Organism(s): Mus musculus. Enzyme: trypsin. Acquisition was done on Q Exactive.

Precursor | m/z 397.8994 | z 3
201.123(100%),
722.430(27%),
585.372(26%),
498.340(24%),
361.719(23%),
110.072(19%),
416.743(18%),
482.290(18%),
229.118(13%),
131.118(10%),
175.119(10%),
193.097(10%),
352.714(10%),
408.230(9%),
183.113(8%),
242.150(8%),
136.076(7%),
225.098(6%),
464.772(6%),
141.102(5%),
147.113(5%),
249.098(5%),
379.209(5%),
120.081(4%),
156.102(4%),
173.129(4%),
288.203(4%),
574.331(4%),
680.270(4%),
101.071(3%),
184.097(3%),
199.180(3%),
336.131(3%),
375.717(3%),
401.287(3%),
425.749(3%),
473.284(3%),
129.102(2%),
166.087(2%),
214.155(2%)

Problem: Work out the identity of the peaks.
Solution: 175.12 (y(1)), 288.20 (y(2)), 401.29 (y(3)), 498.34 (y(4)), 585.37 (y(5)), 722.43 (y(6)), 361.72 (y(6)^2), 425.75 (y(7)^2), 482.29 (y(8)^2), 229.12 (b(2)), 352.71 (y(6)-H2O^2), 416.74 (y(7)-H2O^2), 473.28 (y(8)-H2O^2), 201.12 (a(2)), 214.16 (int LQ-CO), 225.10 (int HS), 242.15 (int LQ), 379.21 (int LQH), 101.07 (imm(Q)), 110.07 (imm(H))

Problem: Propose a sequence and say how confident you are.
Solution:
1. DLLQHSPLLR (99%)

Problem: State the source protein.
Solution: Leucine-rich repeat and transmembrane domain-containing protein 2 (Lrtm2, Q8BGX3), residues 134 to 143.